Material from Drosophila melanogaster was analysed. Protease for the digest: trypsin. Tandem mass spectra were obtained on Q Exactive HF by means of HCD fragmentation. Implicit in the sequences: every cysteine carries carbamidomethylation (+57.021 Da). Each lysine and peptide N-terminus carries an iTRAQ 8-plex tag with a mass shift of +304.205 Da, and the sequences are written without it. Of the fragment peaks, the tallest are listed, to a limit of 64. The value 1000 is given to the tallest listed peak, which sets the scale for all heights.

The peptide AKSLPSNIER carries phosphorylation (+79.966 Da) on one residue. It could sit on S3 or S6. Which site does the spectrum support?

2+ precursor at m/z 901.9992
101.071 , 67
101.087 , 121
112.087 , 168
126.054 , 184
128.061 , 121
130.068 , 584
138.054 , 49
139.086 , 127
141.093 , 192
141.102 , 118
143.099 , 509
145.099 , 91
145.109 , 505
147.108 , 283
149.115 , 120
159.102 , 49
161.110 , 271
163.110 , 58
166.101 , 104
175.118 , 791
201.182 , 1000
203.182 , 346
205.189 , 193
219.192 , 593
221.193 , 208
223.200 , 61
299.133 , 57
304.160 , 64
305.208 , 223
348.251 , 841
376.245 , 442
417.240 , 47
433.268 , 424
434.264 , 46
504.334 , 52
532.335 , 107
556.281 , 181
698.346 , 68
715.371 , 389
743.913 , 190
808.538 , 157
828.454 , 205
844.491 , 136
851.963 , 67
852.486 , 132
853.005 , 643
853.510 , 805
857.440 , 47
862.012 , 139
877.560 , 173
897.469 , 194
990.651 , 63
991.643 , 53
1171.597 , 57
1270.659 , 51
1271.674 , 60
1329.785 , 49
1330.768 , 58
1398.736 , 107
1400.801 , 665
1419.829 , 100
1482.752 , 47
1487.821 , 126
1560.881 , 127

S3, not S6, is consistent with y6 at 715.371 and y7 at 828.454. The modification is located at S3, i.e. AKS[Phospho]LPSNIER.

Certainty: 0.99
Labelled peaks: {"348.251": "a1", "853.510": "parent-H3PO4++ iso1", "175.118": "y1", "853.005": "parent-H3PO4++", "376.245": "b1", "715.371": "y6", "828.454": "y7", "897.469": "y8-H3PO4", "877.560": "b3-H3PO4", "112.087": "immonium R-NH3", "808.538": "b2", "698.346": "y6-NH3", "304.160": "y2", "990.651": "b4-H3PO4", "299.133": "int PSN", "1329.785": "y9-H3PO4", "417.240": "y3"}